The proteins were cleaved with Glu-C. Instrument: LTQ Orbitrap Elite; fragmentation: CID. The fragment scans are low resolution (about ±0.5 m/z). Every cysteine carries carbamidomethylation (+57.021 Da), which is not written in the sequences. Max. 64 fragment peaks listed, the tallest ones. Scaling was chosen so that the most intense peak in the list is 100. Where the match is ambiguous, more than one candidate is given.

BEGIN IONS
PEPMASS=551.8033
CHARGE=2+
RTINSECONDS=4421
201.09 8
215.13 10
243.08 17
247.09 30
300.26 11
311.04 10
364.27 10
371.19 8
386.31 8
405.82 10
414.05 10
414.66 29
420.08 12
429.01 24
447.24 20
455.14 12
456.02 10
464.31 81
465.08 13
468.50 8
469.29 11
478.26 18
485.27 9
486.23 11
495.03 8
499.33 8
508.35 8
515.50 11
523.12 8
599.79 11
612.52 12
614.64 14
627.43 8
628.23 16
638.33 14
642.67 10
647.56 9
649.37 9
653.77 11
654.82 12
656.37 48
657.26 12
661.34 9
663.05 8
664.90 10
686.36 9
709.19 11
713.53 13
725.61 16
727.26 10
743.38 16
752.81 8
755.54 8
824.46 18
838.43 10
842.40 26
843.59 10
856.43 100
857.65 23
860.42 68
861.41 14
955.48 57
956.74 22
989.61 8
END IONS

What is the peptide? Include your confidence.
{"LEKDGISLVE": 0.99}

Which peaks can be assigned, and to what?
215.13: a2 | 243.08: b2 | 247.09: y2 | 371.19: b3 | 447.24: y4 | 486.23: b4 | 638.33: b6-H2O | 656.37: b6 | 657.26: b6 13C | 743.38: b7 | 838.43: b8-H2O | 842.40: y8-H2O | 843.59: y8-H2O 13C | 856.43: b8 | 860.42: y8 | 861.41: y8 13C | 955.48: b9 | 989.61: y9

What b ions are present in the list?
b2, b3, b4, b6, b7, b8 and b9.